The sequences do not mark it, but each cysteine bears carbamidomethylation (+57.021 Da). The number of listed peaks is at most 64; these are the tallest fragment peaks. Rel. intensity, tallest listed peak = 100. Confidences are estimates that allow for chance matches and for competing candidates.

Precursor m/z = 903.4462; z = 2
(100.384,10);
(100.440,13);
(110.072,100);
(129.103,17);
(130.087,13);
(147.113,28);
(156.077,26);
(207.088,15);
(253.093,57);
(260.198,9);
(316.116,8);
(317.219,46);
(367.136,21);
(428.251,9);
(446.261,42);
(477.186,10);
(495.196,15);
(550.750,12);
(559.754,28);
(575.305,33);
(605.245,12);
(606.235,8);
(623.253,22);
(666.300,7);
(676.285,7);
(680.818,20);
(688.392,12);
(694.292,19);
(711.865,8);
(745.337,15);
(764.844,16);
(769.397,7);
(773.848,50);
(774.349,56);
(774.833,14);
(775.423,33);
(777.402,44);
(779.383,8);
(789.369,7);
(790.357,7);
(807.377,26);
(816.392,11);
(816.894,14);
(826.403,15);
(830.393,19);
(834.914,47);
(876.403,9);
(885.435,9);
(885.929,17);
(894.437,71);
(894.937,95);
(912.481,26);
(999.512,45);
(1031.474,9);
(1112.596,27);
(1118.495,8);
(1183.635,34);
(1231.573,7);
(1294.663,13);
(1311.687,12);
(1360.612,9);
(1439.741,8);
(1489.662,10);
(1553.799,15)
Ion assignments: 147.11 is y1 +K; 260.20 is y2 +L; 317.22 is y3 +G; 446.26 is y4 +E; 575.31 is y5 +E; 688.39 is y6 +I; 775.42 is y7 +S; 912.48 is y8 +H; 999.51 is y9 +S; 1112.60 is y10 +L; 1183.64 is y11 +A; 1311.69 is y12 +Q; 1439.74 is y13 +Q; 1553.80 is y14 +N; 777.40 is y14^2; 834.91 is y15^2 +N(+0.98); 253.09 is b2 +HN(+0.98); 367.14 is b3 +N; 495.20 is b4 +Q; 623.25 is b5 +Q; 694.29 is b6 +A; 807.38 is b7 +L; 1031.47 is b9 +SH; 1118.50 is b10 +S; 559.75 is b10^2; 1231.57 is b11 +I; 680.82 is b12^2 +E; 1489.66 is b13 +E; 745.34 is b13^2; 773.85 is b14^2 +G; 830.39 is b15^2 +L; 129.10 is y1-H2O; 130.09 is y1-NH3; 428.25 is y4-H2O; 1294.66 is y12-NH3; 711.87 is y13-NH3^2; 826.40 is y15-NH3^2; 477.19 is b4-H2O; 605.25 is b5-H2O; 676.29 is b6-H2O; 789.37 is b7-H2O; 790.36 is b7-NH3; 876.40 is b8-H2O; 550.75 is b10-H2O^2; 764.84 is b14-H2O^2; 666.30 is a6; 779.38 is a7; 894.44 is prec-H2O^2; 894.94 is prec-NH3^2; 316.12 is int. EEG; 110.07 is imm(H); 774.35 is b14^2 13C
Best candidate: HN(+0.98)NQQALSHSIEEGLK [99%]
Modifications: deamidation on N2; Chemical formula: C75H120N24O28; Share of listed intensity explained: 89%; Cleavages seen: 15 of 15; Species: Homo sapiens; Measured neutral mass: 1804.878 Da; Order not fixed by the main ion series: none

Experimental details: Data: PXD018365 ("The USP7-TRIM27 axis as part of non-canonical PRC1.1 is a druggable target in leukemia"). This sample is of Homo sapiens origin. GFP-Trap pull-downs from K562 nuclear extracts; short NuPAGE run, single-slice in-gel trypsin digestion; nano-LC C18 (50 cm) 90 min gradient on Q Exactive Plus, data-dependent top-10 HCD; MaxQuant LFQ/iBAQ. The sample: strain: K562; genotype: expressing GFP-RING1B; treatment: vehicle (DMSO); extract: GFP-Trap pull-down. Enzyme: trypsin. Fragmentation technique: HCD.